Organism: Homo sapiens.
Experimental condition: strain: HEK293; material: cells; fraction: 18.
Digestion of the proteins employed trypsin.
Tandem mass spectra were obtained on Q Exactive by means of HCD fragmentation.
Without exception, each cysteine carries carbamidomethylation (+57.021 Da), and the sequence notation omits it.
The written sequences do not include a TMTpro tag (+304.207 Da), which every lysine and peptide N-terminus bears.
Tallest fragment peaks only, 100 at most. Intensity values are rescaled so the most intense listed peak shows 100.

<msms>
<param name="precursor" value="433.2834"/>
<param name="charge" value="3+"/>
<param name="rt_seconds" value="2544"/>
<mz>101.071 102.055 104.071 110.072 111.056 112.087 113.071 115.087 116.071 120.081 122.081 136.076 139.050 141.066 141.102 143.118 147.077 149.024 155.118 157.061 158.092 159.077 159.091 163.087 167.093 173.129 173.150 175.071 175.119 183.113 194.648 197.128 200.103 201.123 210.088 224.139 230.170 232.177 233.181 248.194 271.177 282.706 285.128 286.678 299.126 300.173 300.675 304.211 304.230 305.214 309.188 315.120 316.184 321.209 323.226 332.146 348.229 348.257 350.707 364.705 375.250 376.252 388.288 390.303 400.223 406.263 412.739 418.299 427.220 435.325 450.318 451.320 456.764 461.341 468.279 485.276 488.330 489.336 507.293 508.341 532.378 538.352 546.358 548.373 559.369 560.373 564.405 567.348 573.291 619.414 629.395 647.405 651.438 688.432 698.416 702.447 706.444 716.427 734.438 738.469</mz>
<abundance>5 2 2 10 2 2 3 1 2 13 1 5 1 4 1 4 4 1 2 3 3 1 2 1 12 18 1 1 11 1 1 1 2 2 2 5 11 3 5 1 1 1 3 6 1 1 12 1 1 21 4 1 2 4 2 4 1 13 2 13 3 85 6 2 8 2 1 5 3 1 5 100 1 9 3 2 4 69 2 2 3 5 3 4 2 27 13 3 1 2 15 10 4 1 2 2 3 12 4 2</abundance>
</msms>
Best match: AIASSLK
Estimated confidence: fairly high, 95%
Modified residues: only the fixed ones | Elemental formula: C46[13C]14H106N10[15N]4O16 | Calculated monoisotopic mass: 1296.8262 Da | Intensity explained: 63% | Backbone bonds with an ion: 6 of 6 | Organism: Homo sapiens | Observed mass: 1296.828 Da | Order taken from the database: none
Identified fragments:
| m/z | ion |
|---|---|
| 141.066 | internal AS-H2O |
| 147.077 | internal SS-CO |
| 157.061 | internal SS-H2O |
| 159.077 | internal AS |
| 173.129 | internal SL-CO |
| 175.071 | internal SS |
| 183.113 | internal SL-H2O |
| 201.123 | internal SL |
| 282.706 | y2 2+ |
| 305.214 | whole tag |
| 348.257 | a1 |
| 376.252 | b1 |
| 451.320 | y1 |
| 461.341 | a2 |
| 489.336 | b2 |
| 532.378 | a3 |
| 560.373 | b3 |
| 564.405 | y2 |
| 619.414 | a4 |
| 629.395 | b4-H2O |
| 647.405 | b4 |
| 651.438 | y3 |
| 706.444 | a5 |
| 716.427 | b5-H2O |
| 734.438 | b5 |
| 738.469 | y4 |